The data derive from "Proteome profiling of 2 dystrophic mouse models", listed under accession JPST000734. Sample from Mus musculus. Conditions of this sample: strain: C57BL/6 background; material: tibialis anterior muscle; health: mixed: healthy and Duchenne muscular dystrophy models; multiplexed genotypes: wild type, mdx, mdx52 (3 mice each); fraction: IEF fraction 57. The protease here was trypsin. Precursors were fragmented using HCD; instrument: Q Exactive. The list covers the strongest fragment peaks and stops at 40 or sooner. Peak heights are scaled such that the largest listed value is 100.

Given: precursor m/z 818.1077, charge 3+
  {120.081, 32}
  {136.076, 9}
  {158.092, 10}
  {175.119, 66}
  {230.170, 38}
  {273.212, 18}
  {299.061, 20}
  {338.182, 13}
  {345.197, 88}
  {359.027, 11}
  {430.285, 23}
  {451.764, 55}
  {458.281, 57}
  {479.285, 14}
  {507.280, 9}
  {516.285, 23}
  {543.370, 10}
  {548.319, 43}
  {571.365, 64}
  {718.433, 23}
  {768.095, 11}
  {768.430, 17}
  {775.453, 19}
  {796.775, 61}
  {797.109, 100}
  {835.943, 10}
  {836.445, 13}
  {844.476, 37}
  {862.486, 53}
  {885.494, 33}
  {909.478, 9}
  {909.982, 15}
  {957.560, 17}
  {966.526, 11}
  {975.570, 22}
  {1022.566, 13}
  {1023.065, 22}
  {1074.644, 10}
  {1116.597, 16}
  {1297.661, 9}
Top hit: (tmt)-DLLFGSIVAM(ox)EEPTRPIYR
Conf.: 0.99
Mods: a TMT 6/10/11-plex tag on the N-terminus and oxidation on M10 | Elemental formula: C108[13C]4H179N26[15N]O32S | Calculated monoisotopic mass: 2451.3035 Da | Mass error: -0.9 ppm | Share of listed intensity explained: 81% | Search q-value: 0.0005 | Protein: Chondroitin sulfate proteoglycan 4 (Cspg4, Q8VHY0) | Location: 1067-1085 | Protein's organism: Mus musculus
Labelled peaks: imm. F at 120.08; imm. Y at 136.08; y1-NH3 at 158.09; y1 at 175.12; cleaved tag at 230.17; y2 at 338.18; b1 at 345.20; a2 at 430.29; y7^2 at 451.76; b2 at 458.28; y8-H2O^2 at 507.28; y8^2 at 516.29; a3 at 543.37; y4 at 548.32; b3 at 571.37; b4 at 718.43; b5 at 775.45; parent-CH4SO^3 at 796.78; parent-CH4SO^3 iso1 at 797.11; b6-H2O at 844.48; b6 at 862.49; y7-NH3 at 885.49; b7-H2O at 957.56; b7 at 975.57; b8 at 1074.64